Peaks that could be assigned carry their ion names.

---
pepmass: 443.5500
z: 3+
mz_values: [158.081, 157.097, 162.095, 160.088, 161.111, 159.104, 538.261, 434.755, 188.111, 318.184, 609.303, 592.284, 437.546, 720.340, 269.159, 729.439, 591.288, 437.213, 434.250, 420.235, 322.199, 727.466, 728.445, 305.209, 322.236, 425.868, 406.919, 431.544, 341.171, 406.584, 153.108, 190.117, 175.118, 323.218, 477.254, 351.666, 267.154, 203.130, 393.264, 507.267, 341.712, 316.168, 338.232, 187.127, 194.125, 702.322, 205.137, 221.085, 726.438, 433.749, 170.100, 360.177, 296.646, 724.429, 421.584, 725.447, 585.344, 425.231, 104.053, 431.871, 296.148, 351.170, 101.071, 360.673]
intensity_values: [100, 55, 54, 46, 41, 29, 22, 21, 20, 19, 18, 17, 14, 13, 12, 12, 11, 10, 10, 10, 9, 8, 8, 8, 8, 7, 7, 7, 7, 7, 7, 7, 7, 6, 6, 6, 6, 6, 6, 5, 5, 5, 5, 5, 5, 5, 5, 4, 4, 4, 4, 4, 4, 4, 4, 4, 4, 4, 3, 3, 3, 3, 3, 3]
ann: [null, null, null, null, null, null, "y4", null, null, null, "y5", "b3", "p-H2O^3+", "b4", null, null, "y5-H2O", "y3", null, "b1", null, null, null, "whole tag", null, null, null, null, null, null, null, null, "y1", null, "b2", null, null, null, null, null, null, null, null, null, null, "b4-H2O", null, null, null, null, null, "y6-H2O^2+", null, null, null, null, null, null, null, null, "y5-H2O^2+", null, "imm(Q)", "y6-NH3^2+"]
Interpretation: (itraq8)-DGDQATFDR
Confidence in the match: 99%
Could also be: none found
Mods: an iTRAQ 8-plex tag on the N-terminus
Molecular formula: C48[13C]7H85N16[15N]O21
Monoisotopic mass: 1327.6311 Da
Error: -2.2 ppm
Protein's organism: Phaeodactylum tricornutum
Measured neutral mass: 1327.628 Da

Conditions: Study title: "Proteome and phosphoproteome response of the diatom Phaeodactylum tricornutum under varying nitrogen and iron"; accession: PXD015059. Sample: Phaeodactylum tricornutum. The sample: material: cells. The digesting enzyme was trypsin. Acquisition instrument: LTQ Orbitrap Velos.